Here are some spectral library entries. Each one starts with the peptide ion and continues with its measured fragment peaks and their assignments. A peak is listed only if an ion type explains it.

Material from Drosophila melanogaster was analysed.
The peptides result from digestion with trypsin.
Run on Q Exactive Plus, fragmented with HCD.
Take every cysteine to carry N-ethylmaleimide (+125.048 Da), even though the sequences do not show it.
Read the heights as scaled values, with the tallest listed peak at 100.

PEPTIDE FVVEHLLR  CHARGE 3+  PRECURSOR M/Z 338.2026
72.082|37 (immonium V)
86.097|6 (immonium L/I)
102.055|1 (immonium E)
110.072|9 (immonium H)
120.081|100 (immonium F)
171.149|14 (int(VV-CO))
175.119|6 (y1)
199.144|6 (int(VV))
201.124|8 (int(VE-CO))
219.149|23 (a2)
229.119|4 (int(VE))
247.144|3 (b2)
249.098|3 (int(EH-H2O))
251.151|2 (int(HL))
267.109|2 (int(EH))
269.677|31 (y4²⁺)
288.203|8 (y2)
325.193|11 (y5-H2O²⁺)
334.198|6 (y5²⁺)
366.178|3 (int(VEH))
383.732|20 (y6²⁺)
401.287|11 (y3)
433.267|9 (y7²⁺)
538.346|17 (y4)
649.377|1 (y5-H2O)
667.389|17 (y5)
766.458|3 (y6)
ID confidence: very strong, 99%

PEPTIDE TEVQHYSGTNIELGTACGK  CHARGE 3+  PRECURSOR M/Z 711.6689
147.113|10 (y1)
200.139|7 (int(VQ-CO))
203.103|17 (a2)
204.134|7 (y2)
215.139|8 (int(IE-CO))
228.135|7 (int(VQ))
231.098|27 (b2)
243.134|9 (int(IE))
330.166|5 (b3)
432.191|28 (y3)
493.222|4 (b9-H2O²⁺)
503.229|19 (y4)
550.244|21 (b10-H2O²⁺)
559.249|22 (b10²⁺)
595.284|6 (b5)
604.276|16 (y5)
607.283|5 (b11-NH3²⁺)
615.792|20 (b11²⁺)
643.288|8 (y6-H2O)
661.298|100 (y6)
671.308|6 (b12-H2O²⁺)
671.800|6 (b12-NH3²⁺)
680.312|4 (b12²⁺)
756.372|6 (y7-H2O)
758.347|13 (b6)
774.382|75 (y7)
838.392|4 (y15²⁺)
845.378|7 (b7)
884.393|5 (b8-H2O)
885.414|22 (y8-H2O)
902.403|8 (b8)
903.424|68 (y8)
985.438|14 (b9-H2O)
1003.449|12 (b9)
1016.514|10 (y9)
1099.480|10 (b10-H2O)
1117.491|52 (b10)
1230.577|12 (b11)
1359.621|13 (b12)
ID confidence: very strong, 99%

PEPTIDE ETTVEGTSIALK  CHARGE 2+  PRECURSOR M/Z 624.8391
102.055|16 (a1)
129.102|43 (y1-H2O)
130.087|13 (y1-NH3)
147.113|30 (y1)
203.103|16 (a2)
213.087|20 (b2-H2O)
231.098|13 (b2)
314.135|42 (b3-H2O)
331.234|14 (y3)
332.146|11 (b3)
413.202|18 (b4-H2O)
689.419|70 (y7)
800.451|15 (y8-H2O)
818.462|100 (y8)
917.531|22 (y9)
1018.577|24 (y10)
ID confidence: very strong, 99%

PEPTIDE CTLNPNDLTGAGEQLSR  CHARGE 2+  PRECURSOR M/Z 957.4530
173.129|9 (int(LS-CO))
175.119|16 (y1)
200.140|6 (int(LN-CO))
201.124|6 (int(LS))
212.103|6 (int(NP))
228.134|10 (int(LN))
242.150|6 (int(QL))
262.151|18 (y2)
302.117|5 (a2)
312.101|11 (b2-H2O)
327.130|10 (int(PND))
330.112|33 (b2)
375.235|9 (y3)
415.201|7 (a3)
425.185|11 (b3-H2O)
440.214|10 (int(PNDL))
441.173|6 (int(NPND))
443.197|17 (b3)
503.294|12 (y4)
529.245|13 (a4)
541.262|6 (int(PNDLT))
557.239|37 (b4)
632.337|6 (y5)
670.336|9 (y13-H2O²⁺)
679.340|27 (y13²⁺)
689.358|44 (y6)
727.851|5 (y14-NH3²⁺)
736.362|6 (y14²⁺)
760.396|11 (y7)
817.417|53 (y8)
866.335|6 (b7-NH3)
883.361|11 (b7)
918.465|48 (y9)
948.951|5 (p-NH3²⁺)
996.447|5 (b8)
1031.548|22 (y10)
1146.574|19 (y11)
1339.661|7 (y13-H2O)
1340.655|11 (y13-NH3)
1357.672|100 (y13)
1471.714|15 (y14)
ID confidence: very strong, 99%